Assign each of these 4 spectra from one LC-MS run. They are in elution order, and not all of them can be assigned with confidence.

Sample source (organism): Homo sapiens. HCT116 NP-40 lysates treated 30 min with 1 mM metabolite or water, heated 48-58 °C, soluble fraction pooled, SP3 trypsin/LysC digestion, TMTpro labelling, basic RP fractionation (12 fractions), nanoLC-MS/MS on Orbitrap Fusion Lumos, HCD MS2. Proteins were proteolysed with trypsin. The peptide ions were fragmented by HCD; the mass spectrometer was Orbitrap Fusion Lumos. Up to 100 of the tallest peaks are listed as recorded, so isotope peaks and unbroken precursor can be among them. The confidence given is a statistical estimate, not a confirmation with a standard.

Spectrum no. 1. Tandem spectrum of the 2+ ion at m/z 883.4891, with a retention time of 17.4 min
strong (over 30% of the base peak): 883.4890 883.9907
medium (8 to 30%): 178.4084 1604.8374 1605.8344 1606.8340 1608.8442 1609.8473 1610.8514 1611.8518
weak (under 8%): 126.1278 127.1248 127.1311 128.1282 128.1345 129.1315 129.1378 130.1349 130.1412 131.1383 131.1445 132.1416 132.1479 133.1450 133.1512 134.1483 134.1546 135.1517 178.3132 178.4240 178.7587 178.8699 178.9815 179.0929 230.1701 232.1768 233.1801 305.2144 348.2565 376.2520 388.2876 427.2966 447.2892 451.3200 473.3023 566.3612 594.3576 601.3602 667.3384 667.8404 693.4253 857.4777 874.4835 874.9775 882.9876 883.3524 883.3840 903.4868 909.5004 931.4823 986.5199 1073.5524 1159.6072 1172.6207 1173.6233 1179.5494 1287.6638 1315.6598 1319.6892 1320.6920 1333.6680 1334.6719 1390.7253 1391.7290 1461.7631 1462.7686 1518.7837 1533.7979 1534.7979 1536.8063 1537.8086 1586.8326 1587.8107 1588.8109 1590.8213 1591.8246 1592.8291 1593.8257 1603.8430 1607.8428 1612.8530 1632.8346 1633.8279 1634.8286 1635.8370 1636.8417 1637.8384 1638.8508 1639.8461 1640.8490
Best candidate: unknown

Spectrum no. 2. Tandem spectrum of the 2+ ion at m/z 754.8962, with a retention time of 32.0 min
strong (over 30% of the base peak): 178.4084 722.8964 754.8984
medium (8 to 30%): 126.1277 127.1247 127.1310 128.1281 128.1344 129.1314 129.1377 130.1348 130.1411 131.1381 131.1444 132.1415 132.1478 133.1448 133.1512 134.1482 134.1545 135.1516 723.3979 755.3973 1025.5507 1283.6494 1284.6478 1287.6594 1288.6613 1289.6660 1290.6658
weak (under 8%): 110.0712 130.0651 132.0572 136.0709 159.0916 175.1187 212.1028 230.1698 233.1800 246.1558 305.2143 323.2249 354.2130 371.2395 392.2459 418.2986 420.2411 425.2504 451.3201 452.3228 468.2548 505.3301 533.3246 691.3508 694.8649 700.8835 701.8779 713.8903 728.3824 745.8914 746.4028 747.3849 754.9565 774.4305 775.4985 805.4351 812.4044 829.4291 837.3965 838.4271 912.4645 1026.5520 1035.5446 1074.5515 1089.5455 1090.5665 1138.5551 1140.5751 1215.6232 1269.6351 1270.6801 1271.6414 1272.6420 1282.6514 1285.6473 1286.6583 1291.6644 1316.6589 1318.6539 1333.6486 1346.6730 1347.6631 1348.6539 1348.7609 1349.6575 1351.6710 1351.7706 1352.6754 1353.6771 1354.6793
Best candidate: (tmtpro)-DIM(ox)TGWNPVR [90%]
Mods: a TMTpro tag on the N-terminus and oxidation on M3 | Monoisotopic mass: 1507.7778 Da | Mass error: +0.0 ppm | Share of listed intensity explained: 68% | Protein: Phospholipase DDHD1 (DDHD1, Q8NEL9) | Taxon: Homo sapiens
Labelled peaks:
126.1277	tag reporter
127.1247	tag reporter
127.1310	tag reporter
128.1281	tag reporter
128.1344	tag reporter
129.1314	tag reporter
129.1377	tag reporter
130.1348	tag reporter
130.1411	tag reporter
131.1381	tag reporter
131.1444	tag reporter
132.1415	tag reporter
132.1478	tag reporter
133.1448	tag reporter
133.1512	tag reporter
134.1482	tag reporter
134.1545	tag reporter
135.1516	tag reporter
159.0916	imm(W)
175.1187	y1
305.2143	tag ion
354.2130	y3-NH3
371.2395	y3
392.2459	a1
420.2411	b1
468.2548	y4-NH3
505.3301	a2
533.3246	b2
722.8964	p-CH4SO++
723.3979	p-CH4SO++ 13C
728.3824	y6
745.8914	p-H2O++
754.8984	p++
755.3973	p++ 13C
774.4305	b5-CH4SO
812.4044	y7-NH3
829.4291	y7
838.4271	b5
912.4645	y8-CH4SO
1025.5507	y9-CH4SO
1026.5520	y9-CH4SO 13C
1074.5515	b7-CH4SO
1089.5455	y9
1138.5551	b7
1270.6801	b9-CH4SO
1316.6589	b9-H2O

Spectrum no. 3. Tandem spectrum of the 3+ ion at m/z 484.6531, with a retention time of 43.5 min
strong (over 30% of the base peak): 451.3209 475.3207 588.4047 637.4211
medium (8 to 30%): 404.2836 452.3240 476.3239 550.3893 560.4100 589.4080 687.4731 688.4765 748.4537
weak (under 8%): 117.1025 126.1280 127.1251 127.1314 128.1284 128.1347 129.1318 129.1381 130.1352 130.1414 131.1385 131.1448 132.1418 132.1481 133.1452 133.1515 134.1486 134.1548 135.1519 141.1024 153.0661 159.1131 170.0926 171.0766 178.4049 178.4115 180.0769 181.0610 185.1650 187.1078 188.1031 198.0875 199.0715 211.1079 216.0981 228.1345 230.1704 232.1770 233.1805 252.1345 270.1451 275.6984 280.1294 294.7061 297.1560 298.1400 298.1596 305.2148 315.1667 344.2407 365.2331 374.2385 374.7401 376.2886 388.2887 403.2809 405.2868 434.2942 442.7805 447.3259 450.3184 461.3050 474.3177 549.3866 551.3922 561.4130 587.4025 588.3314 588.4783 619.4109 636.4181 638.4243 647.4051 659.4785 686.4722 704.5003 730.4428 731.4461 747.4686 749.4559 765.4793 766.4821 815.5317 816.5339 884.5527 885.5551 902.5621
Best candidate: (tmtpro)-VAIVQSVK(tmtpro) [99%]
Mods: a TMTpro tag on the N-terminus and a TMTpro tag on K8 | Monoisotopic mass: 1450.9368 Da | Mass error: +0.4 ppm | Share of listed intensity explained: 91% | Protein: Annexin A6 (ANXA6, P08133) | Taxon: Homo sapiens
Labelled peaks:
126.1280	tag reporter
127.1251	tag reporter
127.1314	tag reporter
128.1284	tag reporter
128.1347	tag reporter
129.1318	tag reporter
129.1381	tag reporter
130.1352	tag reporter
130.1414	tag reporter
131.1385	tag reporter
131.1448	tag reporter
132.1418	tag reporter
132.1481	tag reporter
133.1452	tag reporter
133.1515	tag reporter
134.1486	tag reporter
134.1548	tag reporter
135.1519	tag reporter
159.1131	int SV-CO
187.1078	int SV
188.1031	int QS-CO
198.0875	int QS-H2O
216.0981	int QS
228.1345	int VQ
275.6984	y2++
297.1560	int VQS-H2O
298.1596	int VQS-H2O 13C
305.2148	tag ion
315.1667	int VQS
374.2385	y4-H2O++
374.7401	y4-H2O++ 13C
376.2886	a1
404.2836	b1
405.2868	b1 13C
434.2942	y1-NH3
447.3259	a2
451.3209	y1
452.3240	y1 13C
475.3207	b2
476.3239	b2 13C
550.3893	y2
551.3922	y2 13C
560.4100	a3
561.4130	a3 13C
588.4047	b3
589.4080	b3 13C
619.4109	y3-H2O
637.4211	y3
638.4243	y3 13C
659.4785	a4
687.4731	b4
688.4765	b4 13C
747.4686	y4-H2O
748.4537	y4-NH3
749.4559	y4-NH3 13C
765.4793	y4
766.4821	y4 13C
815.5317	b5
816.5339	b5 13C
884.5527	b6-H2O
885.5551	b6-H2O 13C
902.5621	b6

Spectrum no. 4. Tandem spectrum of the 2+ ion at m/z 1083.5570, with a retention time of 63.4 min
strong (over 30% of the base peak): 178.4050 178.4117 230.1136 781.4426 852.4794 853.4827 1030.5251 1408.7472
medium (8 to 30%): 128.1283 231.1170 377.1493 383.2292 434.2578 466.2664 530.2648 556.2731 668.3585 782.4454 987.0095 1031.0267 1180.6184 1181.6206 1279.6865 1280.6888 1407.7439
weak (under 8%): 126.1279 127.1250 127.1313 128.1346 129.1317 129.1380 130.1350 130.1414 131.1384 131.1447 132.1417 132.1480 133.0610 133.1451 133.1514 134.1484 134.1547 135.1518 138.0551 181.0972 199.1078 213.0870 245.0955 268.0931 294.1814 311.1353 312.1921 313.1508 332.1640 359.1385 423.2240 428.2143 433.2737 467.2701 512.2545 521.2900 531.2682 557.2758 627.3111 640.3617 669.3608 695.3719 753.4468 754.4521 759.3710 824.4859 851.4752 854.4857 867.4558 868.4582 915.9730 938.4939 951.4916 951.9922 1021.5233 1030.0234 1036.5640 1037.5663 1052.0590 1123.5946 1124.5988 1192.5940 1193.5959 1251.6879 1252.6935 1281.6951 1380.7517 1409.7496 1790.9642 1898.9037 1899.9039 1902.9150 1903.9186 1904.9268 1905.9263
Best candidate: (tmtpro)-ESFLAPSSGVQPTLAM(ox)PN [99%]
Mods: a TMTpro tag on the N-terminus and oxidation on M16 | Monoisotopic mass: 2165.0999 Da | Mass error: -0.2 ppm | Share of listed intensity explained: 74% | Protein: Desmoglein-2 (DSG2, Q14126) | Taxon: Homo sapiens
Labelled peaks:
126.1279	tag reporter
127.1250	tag reporter
127.1313	tag reporter
128.1283	tag reporter
128.1346	tag reporter
129.1317	tag reporter
129.1380	tag reporter
130.1350	tag reporter
130.1414	tag reporter
131.1384	tag reporter
131.1447	tag reporter
132.1417	tag reporter
132.1480	tag reporter
133.1451	tag reporter
133.1514	tag reporter
134.1484	tag reporter
134.1547	tag reporter
135.1518	tag reporter
181.0972	int PT-H2O
199.1078	int PT
213.0870	y2-NH3
230.1136	y2
231.1170	y2 13C
245.0955	int M(ox)P
294.1814	int PTL-H2O
312.1921	int PTL
313.1508	y3-CH4SO
332.1640	int LAM(ox)
359.1385	y3-H2O
377.1493	y3
383.2292	int PTLA
428.2143	int PSSGV
434.2578	b1
521.2900	b2
530.2648	int PTLAM(ox)
531.2682	int PTLAM(ox) 13C
556.2731	int PSSGVQ
557.2758	int PSSGVQ 13C
640.3617	a3
668.3585	b3
669.3608	b3 13C
695.3719	y7-CH4SO
753.4468	a4
754.4521	a4 13C
759.3710	y7
781.4426	b4
782.4454	b4 13C
824.4859	a5
852.4794	b5
853.4827	b5 13C
854.4857	b5 13C2
1036.5640	b7
1037.5663	b7 13C
1123.5946	b8
1124.5988	b8 13C
1180.6184	b9
1181.6206	b9 13C
1251.6879	a10
1252.6935	a10 13C
1279.6865	b10
1280.6888	b10 13C
1281.6951	b10 13C2
1407.7439	b11
1408.7472	b11 13C
1409.7496	b11 13C2